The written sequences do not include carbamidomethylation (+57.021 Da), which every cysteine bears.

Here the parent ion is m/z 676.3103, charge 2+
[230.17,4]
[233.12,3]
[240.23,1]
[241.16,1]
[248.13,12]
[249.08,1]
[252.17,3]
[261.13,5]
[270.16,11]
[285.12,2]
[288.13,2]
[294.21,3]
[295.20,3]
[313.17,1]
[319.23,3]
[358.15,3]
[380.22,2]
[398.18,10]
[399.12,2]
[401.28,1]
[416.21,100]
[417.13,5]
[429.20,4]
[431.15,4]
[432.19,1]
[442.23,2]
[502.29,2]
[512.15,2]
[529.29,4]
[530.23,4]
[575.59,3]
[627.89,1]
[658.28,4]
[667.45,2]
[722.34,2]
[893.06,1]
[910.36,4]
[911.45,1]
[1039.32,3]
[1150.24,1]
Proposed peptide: PSQEGMYQHFK (90%)
Modifications: none; Formula: C60H86N16O18S; Precursor mass error: +2.5 ppm; Protein match: 4-hydroxy-tetrahydrodipicolinate synthase (dapA, Q04796); Position in protein: 111-121; Organism: Bacillus subtilis
Fragment annotation: y2 at 294.21; y3 at 431.15; y3 isotope at 432.19; y7 at 910.36; y7 isotope at 911.45; y8 at 1039.32

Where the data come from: Species sampled: Bacillus subtilis subsp. subtilis NCIB 3610 = ATCC 6051 = DSM 10. The proteins underwent trypsin digestion. Fragmentation = HCD. Fragments were measured at unit resolution, so match them within 0.5 m/z.